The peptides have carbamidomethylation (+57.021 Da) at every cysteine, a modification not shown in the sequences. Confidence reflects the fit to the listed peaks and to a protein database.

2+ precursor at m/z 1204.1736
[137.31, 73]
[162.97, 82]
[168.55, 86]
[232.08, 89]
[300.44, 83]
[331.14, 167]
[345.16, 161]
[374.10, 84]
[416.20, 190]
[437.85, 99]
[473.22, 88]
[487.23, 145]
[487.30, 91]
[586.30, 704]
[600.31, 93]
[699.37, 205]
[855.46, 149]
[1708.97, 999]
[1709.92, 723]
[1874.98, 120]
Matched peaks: {"487.30": "y4+", "1708.97": "y15+", "600.31": "b6+", "331.14": "internal CAV", "345.16": "internal AIC", "416.20": "internal AAIC"}
Likeliest peptide: LAAICAVPLVLQVESLQDVVNR (low)

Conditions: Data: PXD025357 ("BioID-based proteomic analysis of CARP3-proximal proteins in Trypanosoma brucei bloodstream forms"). The specimen is from Trypanosoma brucei. The sample: material: cells; time: bloodstream form. Protein cleavage by trypsin. Analysis was carried out on Q Exactive. Where isotope peaks gave a fragment's charge, it was converted to its singly charged m/z.